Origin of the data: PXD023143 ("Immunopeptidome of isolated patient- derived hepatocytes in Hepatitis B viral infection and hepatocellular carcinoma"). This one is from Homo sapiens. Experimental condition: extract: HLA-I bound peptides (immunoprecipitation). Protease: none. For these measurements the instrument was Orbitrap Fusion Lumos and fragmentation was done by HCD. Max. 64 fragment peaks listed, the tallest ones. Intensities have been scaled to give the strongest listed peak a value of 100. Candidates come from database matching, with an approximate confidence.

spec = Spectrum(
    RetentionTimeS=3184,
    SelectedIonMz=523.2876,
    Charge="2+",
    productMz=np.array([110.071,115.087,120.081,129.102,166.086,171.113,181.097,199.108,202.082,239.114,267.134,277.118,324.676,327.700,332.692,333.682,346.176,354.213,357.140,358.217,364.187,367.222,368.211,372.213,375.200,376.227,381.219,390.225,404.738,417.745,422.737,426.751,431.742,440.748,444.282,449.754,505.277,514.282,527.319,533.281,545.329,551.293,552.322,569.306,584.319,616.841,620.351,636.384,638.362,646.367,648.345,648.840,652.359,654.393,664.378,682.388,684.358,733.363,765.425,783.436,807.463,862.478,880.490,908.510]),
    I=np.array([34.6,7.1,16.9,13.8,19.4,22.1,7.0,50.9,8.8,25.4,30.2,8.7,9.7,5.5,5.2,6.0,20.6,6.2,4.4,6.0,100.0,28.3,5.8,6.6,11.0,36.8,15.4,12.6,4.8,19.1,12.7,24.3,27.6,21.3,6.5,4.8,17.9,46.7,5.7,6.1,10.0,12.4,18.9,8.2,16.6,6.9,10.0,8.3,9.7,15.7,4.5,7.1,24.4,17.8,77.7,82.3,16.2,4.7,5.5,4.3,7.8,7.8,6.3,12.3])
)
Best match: HTKTTLPTF - 99%
Molecular formula: C48H76N12O14; Calculated mass: 1044.5604 Da; Explained intensity: 62%; Cleavages seen: 6 of 8; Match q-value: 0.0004; Protein match: Sorting nexin-5 (SNX5, Q9Y5X3); Protein positions: 50-58; Precursor neutral mass: 1044.561 Da
Assignments:
imm(H)	110.07
imm(F)	120.08
y1	166.09
internal PT-CO	171.11
internal PT-H2O	181.10
internal PT	199.11
b2	239.11
y2	267.13
b6-H2O^2	332.69
y3-H2O	346.18
y3	364.19
b7-H2O^2	381.22
b7^2	390.23
b8-H2O^2	431.74
b8^2	440.75
internal KTTL	444.28
precursor-H2O^2	514.28
b5-H2O	551.29
b5	569.31
a6	654.39
b6-H2O	664.38
b6	682.39
y7	807.46
b8-H2O	862.48
b8	880.49
y8	908.51